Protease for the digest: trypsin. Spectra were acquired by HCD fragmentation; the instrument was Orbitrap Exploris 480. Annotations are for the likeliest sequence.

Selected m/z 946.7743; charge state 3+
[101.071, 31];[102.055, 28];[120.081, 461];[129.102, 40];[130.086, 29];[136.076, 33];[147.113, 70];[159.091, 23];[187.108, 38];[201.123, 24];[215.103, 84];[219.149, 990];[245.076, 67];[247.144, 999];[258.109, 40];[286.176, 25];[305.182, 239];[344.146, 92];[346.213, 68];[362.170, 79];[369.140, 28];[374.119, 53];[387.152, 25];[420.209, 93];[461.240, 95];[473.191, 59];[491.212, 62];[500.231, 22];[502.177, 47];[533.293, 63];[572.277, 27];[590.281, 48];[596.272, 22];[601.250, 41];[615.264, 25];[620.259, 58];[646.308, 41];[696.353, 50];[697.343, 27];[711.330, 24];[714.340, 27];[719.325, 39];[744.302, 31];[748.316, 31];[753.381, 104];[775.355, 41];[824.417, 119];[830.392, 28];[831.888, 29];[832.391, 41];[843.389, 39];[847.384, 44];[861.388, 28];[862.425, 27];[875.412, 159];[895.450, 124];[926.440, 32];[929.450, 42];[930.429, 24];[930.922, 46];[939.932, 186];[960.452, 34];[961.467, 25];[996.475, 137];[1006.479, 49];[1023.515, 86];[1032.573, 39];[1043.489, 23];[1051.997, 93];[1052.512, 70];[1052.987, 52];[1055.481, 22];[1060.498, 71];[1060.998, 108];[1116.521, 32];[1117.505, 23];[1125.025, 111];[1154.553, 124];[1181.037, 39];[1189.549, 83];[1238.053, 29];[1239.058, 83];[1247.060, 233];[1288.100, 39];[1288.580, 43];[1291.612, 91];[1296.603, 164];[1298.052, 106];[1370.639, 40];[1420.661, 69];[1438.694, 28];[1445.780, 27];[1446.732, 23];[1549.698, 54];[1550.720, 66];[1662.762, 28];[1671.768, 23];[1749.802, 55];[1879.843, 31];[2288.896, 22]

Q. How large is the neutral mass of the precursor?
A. 2837.301 Da; that is (m/z − 1.00728) times 3.

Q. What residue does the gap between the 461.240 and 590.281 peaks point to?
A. A residue mass of 129.043, that of glutamate (E), matches the observed gap of 129.041.

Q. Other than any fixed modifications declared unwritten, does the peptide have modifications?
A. Nope.

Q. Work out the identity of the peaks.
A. imm(Q) (101.071), imm(E) (102.055), imm(F) (120.081), y1-H2O (129.102), y1-NH3 (130.086), imm(Y) (136.076), y1 (147.113), internal VD-CO (187.108), internal SL (201.123), internal VD (215.103), a2 (219.149), internal DE (245.076), b2 (247.144), internal EQ (258.109), y3 (305.182), internal VDE (344.146), b3 (346.213), internal FVD (362.170), internal EEQ-H2O (369.140), internal DEE (374.119), internal EEQ (387.152), y4 (420.209), b4 (461.240), internal VDEE (473.191), internal FVDE (491.212), internal DEEQ (502.177), y5 (533.293), b5-H2O (572.277), b5 (590.281), y12^2+ (646.308), y6 (696.353), b6 (719.325), y7 (753.381), y14^2+ (775.355), y8 (824.417), y15^2+ (831.888), y15^2+ M+1 (832.391), b7 (847.384), y16^2+ (875.412), y9 (895.450), y17-H2O^2+ (930.922), y17^2+ (939.932), y18^2+ (996.475), y10-NH3 (1006.479), y10 (1023.515), y19-NH3^2+ (1051.997), y19^2+ (1060.498), y19^2+ M+1 (1060.998), y20-NH3^2+ (1116.521), y20^2+ (1125.025), y11 (1154.553), y21-NH3^2+ (1181.037), y21^2+ (1189.549), y22-H2O^2+ (1238.053), y22^2+ (1247.060), y12 (1291.612), y23^2+ (1296.603), y13 (1420.661), y14 (1549.698), y15 (1662.762), y16 (1749.802)

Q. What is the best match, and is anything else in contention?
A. VFVDEEQLESLEEHMQAAGYLDGTK (99%)